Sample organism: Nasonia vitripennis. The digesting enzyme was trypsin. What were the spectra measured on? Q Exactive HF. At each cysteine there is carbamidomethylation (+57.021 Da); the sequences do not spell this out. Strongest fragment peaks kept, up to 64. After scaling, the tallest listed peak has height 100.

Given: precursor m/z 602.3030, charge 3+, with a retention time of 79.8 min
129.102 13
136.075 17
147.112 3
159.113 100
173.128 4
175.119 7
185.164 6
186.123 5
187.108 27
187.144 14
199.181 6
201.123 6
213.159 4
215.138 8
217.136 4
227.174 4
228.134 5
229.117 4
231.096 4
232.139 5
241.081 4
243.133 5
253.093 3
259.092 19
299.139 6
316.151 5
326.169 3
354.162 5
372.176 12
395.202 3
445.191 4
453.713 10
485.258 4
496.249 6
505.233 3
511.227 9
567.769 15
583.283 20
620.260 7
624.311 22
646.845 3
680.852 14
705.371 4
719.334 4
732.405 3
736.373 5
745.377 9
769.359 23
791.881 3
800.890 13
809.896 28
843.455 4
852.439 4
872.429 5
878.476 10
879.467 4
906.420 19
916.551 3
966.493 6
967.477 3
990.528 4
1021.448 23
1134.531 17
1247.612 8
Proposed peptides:
1) SVEEILLDHWSTYGR	0.99
PTMs: none
Molecular formula: C81H121N21O26
Protein match: phosphoglucomutase (alpha-D-glucose-1,6-bisphosphate-dependent) (100124235, A0A7M7LMW8)
Organism: Nasonia vitripennis
Stretches of unproven order: S1-V2
Peak assignments:
129.102 13 ?
136.075 17 imm Y
147.112 3 ?
159.113 100 a2
173.128 4 ?
175.119 7 y1
185.164 6 ?
186.123 5 ?
187.108 27 b2
187.144 14 ?
199.181 6 internal-IL-CO
201.123 6 internal-VE-CO
213.159 4 ?
215.138 8 internal-EI-CO
217.136 4 ?
227.174 4 internal-IL
228.134 5 ?
229.117 4 internal-VE
231.096 4 internal-EE-CO
232.139 5 y2
241.081 4 internal-EE-H2O
243.133 5 internal-EI
253.093 3 internal-DH
259.092 19 internal-EE
299.139 6 ?
316.151 5 b3
326.169 3 ?
354.162 5 ?
372.176 12 internal-EEI
395.202 3 y3
445.191 4 b4
453.713 10 y7++
485.258 4 internal-EEIL
496.249 6 y4
505.233 3 ?
511.227 9 y8++
567.769 15 y9++
583.283 20 y5
620.260 7 ?
624.311 22 y10++
646.845 3 ?
680.852 14 y11++
705.371 4 ?
719.334 4 ?
732.405 3 ?
736.373 5 y12-H2O++
745.377 9 y12++
769.359 23 y6
791.881 3 ?
800.890 13 y13-H2O++
809.896 28 y13++
843.455 4 ?
852.439 4 ?
872.429 5 ?
878.476 10 ?
879.467 4 ?
906.420 19 y7
916.551 3 ?
966.493 6 ?
967.477 3 ?
990.528 4 ?
1021.448 23 y8
1134.531 17 y9
1247.612 8 y10